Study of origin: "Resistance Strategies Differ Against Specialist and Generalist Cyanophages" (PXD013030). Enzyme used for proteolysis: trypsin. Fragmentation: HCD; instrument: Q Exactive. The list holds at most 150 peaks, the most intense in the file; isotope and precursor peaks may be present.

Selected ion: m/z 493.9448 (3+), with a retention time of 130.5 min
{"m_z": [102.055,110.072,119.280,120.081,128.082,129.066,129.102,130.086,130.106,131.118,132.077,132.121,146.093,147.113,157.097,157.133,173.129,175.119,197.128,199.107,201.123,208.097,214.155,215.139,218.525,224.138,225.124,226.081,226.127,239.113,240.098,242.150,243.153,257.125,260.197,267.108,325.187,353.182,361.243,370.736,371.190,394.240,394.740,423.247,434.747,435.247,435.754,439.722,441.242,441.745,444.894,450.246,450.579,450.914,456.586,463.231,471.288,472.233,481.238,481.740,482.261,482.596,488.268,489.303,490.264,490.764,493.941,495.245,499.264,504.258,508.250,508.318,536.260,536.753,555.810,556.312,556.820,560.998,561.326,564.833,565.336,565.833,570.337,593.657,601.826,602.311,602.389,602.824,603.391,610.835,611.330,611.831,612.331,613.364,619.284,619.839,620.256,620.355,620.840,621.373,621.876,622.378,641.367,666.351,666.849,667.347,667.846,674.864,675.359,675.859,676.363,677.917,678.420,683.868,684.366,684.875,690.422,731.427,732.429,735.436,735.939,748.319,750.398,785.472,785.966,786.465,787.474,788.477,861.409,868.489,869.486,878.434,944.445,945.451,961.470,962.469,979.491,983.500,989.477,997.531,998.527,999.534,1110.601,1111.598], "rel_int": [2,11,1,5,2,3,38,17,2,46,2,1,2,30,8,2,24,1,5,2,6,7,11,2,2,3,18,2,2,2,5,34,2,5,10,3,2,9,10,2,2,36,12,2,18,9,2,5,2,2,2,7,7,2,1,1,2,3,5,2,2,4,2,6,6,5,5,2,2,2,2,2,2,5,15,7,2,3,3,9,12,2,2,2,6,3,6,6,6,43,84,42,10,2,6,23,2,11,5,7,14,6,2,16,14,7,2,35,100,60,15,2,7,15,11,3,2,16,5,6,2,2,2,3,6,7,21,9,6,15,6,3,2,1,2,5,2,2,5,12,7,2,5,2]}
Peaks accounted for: y11-NH3²⁺ 675.359; y10-NH3²⁺ 611.330; y11-NH3²⁺ isotope 675.859; y10-H2O²⁺ 610.835; y10-NH3²⁺ isotope 611.831; y1-H2O 129.102; y11-H2O²⁺ 674.864; b2 242.150; y1 147.113; y10²⁺ 619.839; y7²⁺ 434.747; b2-NH3 225.124; y1-NH3 130.086; y6 731.427; y11²⁺ 683.868; y9²⁺ 555.810; y7 868.489; y11-NH3²⁺ 2nd isotope 676.363; y8 997.531; y11²⁺ isotope 684.366; a2 214.155; immonium H 110.072; y10-NH3²⁺ 2nd isotope 612.331; y2 260.197; y3 361.243; y7²⁺ isotope 435.247; b3-NH3 353.182; y9²⁺ isotope 556.312; y8 isotope 998.527; y5 602.389; y8-H2O²⁺ 490.264; y7 isotope 869.486; y4 489.303; b7-NH3 861.409; y6 isotope 732.429; y8-H2O²⁺ isotope 490.764; parent³⁺ 493.941; y9 1110.601; int. QQ 257.125; b7²⁺ 439.722; int. TL-H2O 197.128; int. EH 267.108; b7 878.434; b2-H2O 224.138; y1-H2O isotope 130.106; b2 isotope 243.153; int. EH-CO 239.113; int. TL 215.139; parent-NH3³⁺ 488.268; y9 isotope 1111.598; y8 2nd isotope 999.534; y8²⁺ 499.264; b2-NH3 isotope 226.127; int. QLE 371.190; immonium E 102.055; y4-H2O 471.288; int. QLEH 508.250
Call: LQQLEHELQTLK, 0.99
Modified residues: none
Monoisotopic mass: 1478.8093 Da
Error: +2.2 ppm
Explained intensity: 64%
Stretches of unproven order: none